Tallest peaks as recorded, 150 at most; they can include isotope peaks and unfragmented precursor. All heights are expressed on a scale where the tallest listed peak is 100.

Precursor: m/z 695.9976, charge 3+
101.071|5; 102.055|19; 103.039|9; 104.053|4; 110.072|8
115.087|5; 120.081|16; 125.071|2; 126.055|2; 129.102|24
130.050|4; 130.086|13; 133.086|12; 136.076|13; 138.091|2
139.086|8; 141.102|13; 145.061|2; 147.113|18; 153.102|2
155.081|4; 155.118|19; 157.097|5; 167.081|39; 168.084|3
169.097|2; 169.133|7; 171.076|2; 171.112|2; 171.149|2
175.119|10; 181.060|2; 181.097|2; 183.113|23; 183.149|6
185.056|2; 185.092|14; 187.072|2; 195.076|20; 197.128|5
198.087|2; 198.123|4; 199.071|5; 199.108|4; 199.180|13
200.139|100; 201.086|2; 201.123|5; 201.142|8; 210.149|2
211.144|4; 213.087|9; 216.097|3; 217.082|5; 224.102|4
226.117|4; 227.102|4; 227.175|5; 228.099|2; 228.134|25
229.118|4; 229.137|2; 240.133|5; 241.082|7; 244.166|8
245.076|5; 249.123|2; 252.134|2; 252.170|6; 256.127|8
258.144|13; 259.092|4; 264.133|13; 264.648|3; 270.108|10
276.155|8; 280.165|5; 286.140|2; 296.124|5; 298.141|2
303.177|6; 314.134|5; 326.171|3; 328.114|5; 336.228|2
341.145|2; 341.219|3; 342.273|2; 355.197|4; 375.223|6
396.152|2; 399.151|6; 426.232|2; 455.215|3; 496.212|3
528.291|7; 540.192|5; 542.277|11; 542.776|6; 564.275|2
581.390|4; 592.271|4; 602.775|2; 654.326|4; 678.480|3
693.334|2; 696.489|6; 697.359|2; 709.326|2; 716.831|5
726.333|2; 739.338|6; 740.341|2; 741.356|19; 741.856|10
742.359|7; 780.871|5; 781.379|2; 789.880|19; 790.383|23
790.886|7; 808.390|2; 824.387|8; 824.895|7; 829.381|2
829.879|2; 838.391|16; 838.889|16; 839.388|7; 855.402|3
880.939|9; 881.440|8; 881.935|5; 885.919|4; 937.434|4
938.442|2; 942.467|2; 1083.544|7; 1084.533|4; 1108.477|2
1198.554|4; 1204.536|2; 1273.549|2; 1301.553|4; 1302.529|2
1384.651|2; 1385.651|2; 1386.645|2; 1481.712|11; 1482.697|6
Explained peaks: y_1 +K at 147.113; y_2 +E at 276.155; y_3 +V at 375.223; y_5^2+ +FE at 326.171; y_8 +FRE at 1083.544; y_8^2+ at 542.277; y_10 +WD at 1384.651; y_11 +P at 1481.712; y_11^2+ at 741.356; y_12^2+ +P at 789.880; b_2 +NI at 228.134; b_3 +I at 341.219; y_1-18 at 129.102; y_1-17 at 130.086; y_2-18 at 258.144; y_12-18^2+ at 780.871; y_13-98^2+ at 824.387; y_14-98^2+ at 880.939; a_2 at 200.139; Imm-E at 102.055; Imm-F at 120.081; a_2 isotope at 201.142; b_2 isotope at 229.137; y_8^2+ isotope at 542.776; y_11^2+ isotope at 741.856; y_11^2+ 2nd isotope at 742.359; y_12-18^2+ isotope at 781.379; y_12^2+ isotope at 790.383; y_12^2+ 2nd isotope at 790.886; y_13-98^2+ isotope at 824.895; y_14-98^2+ isotope at 881.440; y_14-98^2+ 2nd isotope at 881.935; y_10 isotope at 1385.651; y_10 2nd isotope at 1386.645
Call: NIIS(ph)PPWDFREFEVEK
Reliability: 99%
Formula: C94H137N22O30P
Calculated monoisotopic mass: 2084.9609 Da
Matched intensity: 41%
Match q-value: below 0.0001
Species: Homo sapiens
Observed mass: 2084.971 Da

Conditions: The specimen is from Homo sapiens. Recorded for this sample: health: multiple myeloma; strain: AMO-1; extract: phosphopeptide enrichment (Fe3+-IMAC). Digested with trypsin. The instrument was Q Exactive Plus, and the fragmentation method was HCD.